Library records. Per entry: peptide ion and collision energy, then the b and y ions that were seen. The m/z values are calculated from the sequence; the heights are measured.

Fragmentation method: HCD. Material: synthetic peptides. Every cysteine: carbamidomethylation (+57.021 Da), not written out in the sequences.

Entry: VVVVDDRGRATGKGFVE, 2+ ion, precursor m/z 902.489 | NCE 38
199.1441(999) [b(2)],
646.8389(775) [y(12)++],
589.3254(764) [y(11)++],
298.2125(356) [b(3)],
1021.5425(183) [y(10)],
828.9626(161) [b(16)++],
779.4285(138) [b(15)++],
677.3835(126) [b(13)++],
1225.6648(112) [b(12)],
148.0604(98) [y(1)],
705.8942(88) [b(14)++],
247.1288(84) [y(2)],
803.4208(78) [y(15)++],
704.3524(77) [y(13)++],
753.8866(75) [y(14)++],
534.3015(56) [b(10)++]

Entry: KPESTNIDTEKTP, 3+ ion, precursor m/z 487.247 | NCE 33
657.3203(999) [b(6)],
116.0706(417) [y(1)],
543.2773(187) [b(5)],
442.2296(122) [b(4)],
690.3304(115) [y(6)],
226.1550(94) [b(2)],
345.2133(84) [y(3)],
770.4043(84) [b(7)],
217.1183(75) [y(2)],
355.1976(74) [b(3)],
885.4312(54) [b(8)],
288.1554(39) [y(5)++],
672.8357(35) [b(12)++],
329.1638(25) [b(6)++],
1115.5215(24) [b(10)],
803.4146(9) [y(7)],
385.7058(8) [b(7)++],
553.2722(6) [y(10)++]

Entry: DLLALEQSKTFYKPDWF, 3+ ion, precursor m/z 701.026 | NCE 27
880.4381(999) [y(14)++],
936.9802(687) [y(15)++],
229.1183(625) [b(2)],
844.9196(560) [y(13)++],
166.0863(418) [y(1)],
342.2024(302) [b(3)],
788.3776(265) [y(12)++],
564.2453(208) [y(4)],
413.2395(152) [b(4)],
723.8563(77) [y(11)++],
1103.5197(70) [y(8)],
526.3235(65) [b(5)],
968.4962(52) [b(16)++],
1002.4720(48) [y(7)],
352.1656(46) [y(2)]

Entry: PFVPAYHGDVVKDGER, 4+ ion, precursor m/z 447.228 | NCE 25
481.5723(999) [y(13)+++],
721.8548(474) [y(13)++],
476.2100(320) [y(4)],
514.5951(289) [y(14)+++],
245.1284(260) [b(2)],
487.7487(217) [y(9)++],
556.2782(199) [y(10)++],
542.2665(185) [b(10)++],
344.1969(145) [b(3)],
361.1830(142) [y(3)],
604.3049(134) [y(5)],
492.7323(131) [b(9)++],
371.1879(121) [y(10)+++],
673.3284(109) [y(12)++],
637.8098(102) [y(11)++],
401.7245(84) [y(7)++],
302.6561(83) [y(5)++],
475.9102(68) [b(13)+++],
512.2867(63) [b(5)],
406.7081(52) [b(7)++],
675.3501(44) [b(6)],
425.5423(38) [y(11)+++],
563.6179(36) [y(15)+++],
591.8007(34) [b(11)++],
175.1190(28) [y(1)],
1083.5258(27) [b(10)],
703.3734(27) [y(6)],
352.1903(20) [y(6)++],
974.4902(20) [y(9)],
713.3617(17) [b(13)++],
449.2213(10) [y(12)+++],
304.1616(9) [y(2)],
441.2496(8) [b(4)],
238.6086(5) [y(4)++]

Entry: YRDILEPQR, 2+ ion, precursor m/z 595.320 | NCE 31
790.4094(999) [b(6)],
400.2303(888) [y(3)],
870.4680(411) [y(7)],
175.1190(366) [y(1)],
755.4410(273) [y(6)],
1015.5208(240) [b(8)],
642.3569(203) [y(5)],
435.1987(177) [b(3)],
320.1717(144) [b(2)],
661.3668(144) [b(5)],
529.2729(112) [y(4)],
548.2827(59) [b(4)],
513.7881(54) [y(8)++],
887.4622(13) [b(7)],
303.1775(13) [y(2)]

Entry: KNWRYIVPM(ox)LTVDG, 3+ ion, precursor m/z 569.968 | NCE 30
602.8184(999) [b(9)++],
191.0663(875) [y(2)],
709.8843(614) [b(11)++],
960.5414(548) [b(7)],
659.3605(443) [b(10)++],
480.7743(341) [b(7)++],
759.4185(182) [b(12)++],
529.3007(176) [b(8)++],
290.1347(115) [y(3)],
861.4730(93) [b(6)],
431.2401(56) [b(6)++],
816.9319(38) [b(13)++],
504.2664(35) [y(5)]

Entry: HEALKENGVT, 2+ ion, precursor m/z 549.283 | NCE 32
110.0706(999) [imm(H)],
267.1088(797) [b(2)],
451.2299(491) [b(4)],
489.7538(292) [b(9)++],
338.1459(267) [b(3)],
831.4570(263) [y(8)],
960.4996(225) [y(9)],
480.7535(209) [y(9)++],
120.0655(204) [y(1)],
440.2196(180) [b(8)++],
579.3250(134) [b(5)],
708.3675(116) [b(6)],
647.3359(106) [y(6)],
879.4319(86) [b(8)],
411.7089(79) [b(7)++],
822.4105(78) [b(7)],
978.5003(78) [b(9)],
219.1339(71) [y(2)],
519.2409(71) [y(5)]

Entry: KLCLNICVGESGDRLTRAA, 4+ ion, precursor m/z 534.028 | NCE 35
566.7889(999) [y(11)++],
616.3231(706) [y(12)++],
696.3384(389) [y(13)++],
473.7569(159) [y(9)++],
629.3439(148) [b(5)],
742.4280(141) [b(6)],
344.2166(109) [y(6)++],
538.2782(75) [y(10)++],
515.3010(61) [b(4)],
402.2169(58) [b(3)],
371.7177(35) [b(6)++],
902.4587(35) [b(7)],
315.1756(32) [b(5)++],
161.0921(31) [y(2)],
430.2408(26) [y(8)++],
529.7779(25) [b(9)++],
242.1863(25) [b(2)],
752.8805(24) [y(14)++],
418.2408(24) [y(4)],
594.2992(19) [b(10)++],
502.2561(16) [y(14)+++],
464.5614(15) [y(13)+++],
858.4320(11) [b(15)++],
317.1932(9) [y(3)],
451.7330(8) [b(7)++]

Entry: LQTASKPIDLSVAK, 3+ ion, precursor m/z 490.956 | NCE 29
615.3586(999) [y(12)++],
842.4982(796) [y(8)],
147.1128(416) [y(1)],
242.1499(345) [b(2)],
218.1499(179) [y(2)],
632.3614(152) [y(6)],
679.3879(151) [y(13)++],
421.7527(150) [y(8)++],
564.8348(145) [y(11)++],
485.8002(101) [y(9)++],
517.3344(100) [y(5)],
404.2504(90) [y(4)],
529.3162(78) [y(10)++],
1057.6252(70) [y(10)],
745.4454(33) [y(7)],
317.2183(32) [y(3)],
343.1976(32) [b(3)],
970.5931(27) [y(9)],
414.2347(24) [b(4)],
159.1128(21) [y(3)++]

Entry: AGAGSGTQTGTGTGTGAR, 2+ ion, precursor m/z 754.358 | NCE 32
878.4326(999) [y(10)],
777.3849(771) [y(9)],
1164.5603(487) [y(13)],
1006.4912(475) [y(11)],
619.3158(471) [y(7)],
1107.5389(318) [y(12)],
720.3635(193) [y(8)],
562.2944(183) [y(6)],
461.2467(146) [y(5)],
257.1244(111) [b(4)],
129.0659(105) [b(2)],
200.1030(105) [b(3)],
175.1190(92) [y(1)]